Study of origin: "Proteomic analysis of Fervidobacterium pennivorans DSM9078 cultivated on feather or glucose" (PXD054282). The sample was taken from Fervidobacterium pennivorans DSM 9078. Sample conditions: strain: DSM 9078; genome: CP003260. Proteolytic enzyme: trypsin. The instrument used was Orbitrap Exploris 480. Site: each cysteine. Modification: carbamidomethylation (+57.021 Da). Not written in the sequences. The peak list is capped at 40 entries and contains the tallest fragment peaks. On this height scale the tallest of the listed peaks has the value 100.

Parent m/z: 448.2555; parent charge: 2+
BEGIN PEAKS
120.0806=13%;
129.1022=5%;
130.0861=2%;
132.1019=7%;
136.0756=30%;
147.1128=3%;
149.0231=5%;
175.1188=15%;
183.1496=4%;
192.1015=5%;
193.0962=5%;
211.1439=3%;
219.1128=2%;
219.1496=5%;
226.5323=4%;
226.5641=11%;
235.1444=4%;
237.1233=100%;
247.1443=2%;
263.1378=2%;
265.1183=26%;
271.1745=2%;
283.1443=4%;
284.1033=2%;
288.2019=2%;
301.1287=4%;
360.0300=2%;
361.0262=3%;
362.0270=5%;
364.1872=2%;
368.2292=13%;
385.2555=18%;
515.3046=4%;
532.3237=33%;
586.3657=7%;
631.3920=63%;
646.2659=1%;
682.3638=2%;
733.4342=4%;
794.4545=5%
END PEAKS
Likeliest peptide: TYVFPIR 99%
Mods: none | Elemental formula: C44H66N10O10 | Precursor mass error: +0.1 ppm | Explained intensity: 80% | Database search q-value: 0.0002 | Species: Fervidobacterium pennivorans
Fragment assignments:
BEGIN PEAKS
120.0806=13% "immonium F";
129.1022=5% "?";
130.0861=2% "?";
132.1019=7% "?";
136.0756=30% "immonium Y";
147.1128=3% "?";
149.0231=5% "?";
175.1188=15% "y1";
183.1496=4% "int PI-CO";
192.1015=5% "?";
193.0962=5% "?";
211.1439=3% "int PI";
219.1128=2% "?";
219.1496=5% "int VF-CO";
226.5323=4% "?";
226.5641=11% "?";
235.1444=4% "int YV-CO";
237.1233=100% "a2";
247.1443=2% "int VF";
263.1378=2% "int YV";
265.1183=26% "b2";
271.1745=2% "y2-NH3";
283.1443=4% "?";
284.1033=2% "?";
288.2019=2% "y2";
301.1287=4% "?";
360.0300=2% "?";
361.0262=3% "?";
362.0270=5% "?";
364.1872=2% "b3";
368.2292=13% "y3-NH3";
385.2555=18% "y3";
515.3046=4% "?";
532.3237=33% "y4";
586.3657=7% "?";
631.3920=63% "y5";
646.2659=1% "?";
682.3638=2% "?";
733.4342=4% "?";
794.4545=5% "y6"
END PEAKS